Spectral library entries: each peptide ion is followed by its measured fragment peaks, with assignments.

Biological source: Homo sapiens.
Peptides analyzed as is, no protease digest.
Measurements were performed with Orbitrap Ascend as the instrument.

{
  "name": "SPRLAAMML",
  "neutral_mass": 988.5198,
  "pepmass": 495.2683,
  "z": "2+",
  "peaks": [[111.044, 42], [113.060, 14], [120.081, 33], [129.102, 11], [131.071, 17], [132.102, 110, "y1"], [133.086, 183], [136.076, 14], [137.060, 26], [141.055, 14], [141.103, 17], [153.055, 14], [155.071, 46], [166.087, 15], [169.050, 25], [169.098, 19], [173.129, 16], [177.112, 50], [195.123, 46], [199.097, 27], [203.139, 25], [213.076, 11], [215.139, 16], [221.139, 14], [235.094, 17], [239.149, 49], [243.123, 28], [263.143, 109, "y2"], [283.175, 45], [287.150, 32], [317.688, 13], [326.200, 44], [331.176, 26], [334.176, 28], [336.200, 12], [350.202, 20], [364.199, 12, "b7^2"], [371.228, 24], [375.202, 18], [415.254, 18], [419.230, 13], [452.249, 17], [452.778, 13], [481.789, 25], [525.316, 34, "b5"], [568.356, 42, "a6"], [572.262, 12], [579.328, 11, "b6-17"], [596.352, 200, "b6"], [628.394, 36], [634.366, 13], [656.391, 97], [676.854, 12], [682.364, 11], [699.398, 200, "a7"], [727.393, 999, "b7"], [728.479, 11], [768.381, 69], [782.435, 32], [824.479, 16], [830.438, 174, "a8"], [857.419, 14], [858.432, 412, "b8"], [941.525, 30]]
}
Confidence: 98%